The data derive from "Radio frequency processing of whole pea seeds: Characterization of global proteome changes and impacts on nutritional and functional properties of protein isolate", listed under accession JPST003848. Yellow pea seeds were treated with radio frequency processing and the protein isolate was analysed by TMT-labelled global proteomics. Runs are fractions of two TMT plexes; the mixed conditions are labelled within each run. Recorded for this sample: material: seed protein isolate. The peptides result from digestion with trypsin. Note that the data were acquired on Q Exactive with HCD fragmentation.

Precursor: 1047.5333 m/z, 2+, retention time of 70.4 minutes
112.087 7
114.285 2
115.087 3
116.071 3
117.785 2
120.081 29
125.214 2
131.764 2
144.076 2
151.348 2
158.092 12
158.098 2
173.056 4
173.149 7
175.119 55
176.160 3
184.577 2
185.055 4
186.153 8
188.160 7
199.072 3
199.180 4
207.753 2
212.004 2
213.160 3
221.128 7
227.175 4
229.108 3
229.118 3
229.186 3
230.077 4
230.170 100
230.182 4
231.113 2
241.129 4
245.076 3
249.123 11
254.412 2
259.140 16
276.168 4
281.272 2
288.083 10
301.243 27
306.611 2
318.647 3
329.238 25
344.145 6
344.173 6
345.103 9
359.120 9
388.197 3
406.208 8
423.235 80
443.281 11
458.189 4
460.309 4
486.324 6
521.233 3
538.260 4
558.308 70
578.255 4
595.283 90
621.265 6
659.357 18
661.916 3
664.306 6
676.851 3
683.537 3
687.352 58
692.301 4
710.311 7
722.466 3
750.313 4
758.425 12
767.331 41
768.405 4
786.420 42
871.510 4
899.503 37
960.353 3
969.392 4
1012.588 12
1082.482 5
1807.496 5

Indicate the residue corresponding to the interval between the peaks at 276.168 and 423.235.
Observed 147.067, residue mass 147.068, matched to phenylalanine (F).

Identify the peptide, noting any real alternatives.
(+229.16)-VNDEVLLLSDGN(+0.98)GDFTR
Assignment confidence: 99%

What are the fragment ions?
- 175.119: y1
- 276.168: y2
- 423.235: y3
- 538.260: y4
- 595.283: y5
- 710.311: y6
- 767.331: y7
- 969.392: y9
- 1082.482: y10
- 329.238: b1
- 443.281: b2
- 558.308: b3
- 687.352: b4
- 786.420: b5
- 899.503: b6
- 1012.588: b7
- 158.092: y1-NH3
- 259.140: y2-NH3
- 406.208: y3-NH3
- 521.233: y4-NH3
- 578.255: y5-NH3
- 692.301: y6-H2O
- 768.405: b5-H2O
- 301.243: a1
- 659.357: a4
- 758.425: a5
- 871.510: a6
- 173.056: int(DG)
- 199.180: int(LL-CO)
- 213.160: int(VL)
- 221.128: int(FT-CO)
- 227.175: int(LL)
- 229.118: int(EV)
- 230.077: int(ND)
- 231.113: int(FT-H2O)
- 245.076: int(DE)
- 249.123: int(FT)
- 288.083: int(DGN(+0.98))
- 344.145: int(DEV)
- 345.103: int(DGN(+0.98)G)
- 359.120: int(NDE)
- 458.189: int(NDEV)
- 112.087: imm(R-NH3)
- 120.081: imm(F)
- 230.170: whole tag

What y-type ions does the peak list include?
y1, y2, y3, y4, y5, y6, y7, y9 and y10.